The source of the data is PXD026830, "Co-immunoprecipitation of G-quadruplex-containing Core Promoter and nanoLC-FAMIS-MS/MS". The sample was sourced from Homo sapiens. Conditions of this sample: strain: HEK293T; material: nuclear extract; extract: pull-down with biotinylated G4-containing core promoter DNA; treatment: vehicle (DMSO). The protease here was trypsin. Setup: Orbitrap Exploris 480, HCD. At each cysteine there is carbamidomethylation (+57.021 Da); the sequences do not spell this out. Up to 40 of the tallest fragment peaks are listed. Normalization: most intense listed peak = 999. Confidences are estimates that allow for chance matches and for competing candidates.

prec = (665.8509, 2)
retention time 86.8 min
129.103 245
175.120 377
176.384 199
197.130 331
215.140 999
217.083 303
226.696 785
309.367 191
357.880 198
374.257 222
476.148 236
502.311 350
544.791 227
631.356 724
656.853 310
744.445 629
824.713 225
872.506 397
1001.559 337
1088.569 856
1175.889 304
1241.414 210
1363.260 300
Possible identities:
#1 ELSEQLEQAKR (confident)
Modifications: none
Formula: C55H95N17O21
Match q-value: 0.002
Protein match: Myosin-10 (MYH10, P35580)
Specificity: one end was not made by the enzyme
Stretches of unproven order: E1-L2, A9-K10
Fragment ions: y1 at 175.120 | a2 at 215.140 | internal SE at 217.083 | y3 at 374.257 | y4 at 502.311 | y9²⁺ at 544.791 | y5 at 631.356 | precursor-H2O²⁺ at 656.853 | y6 at 744.445 | y7 at 872.506 | y8 at 1001.559 | y9 at 1088.569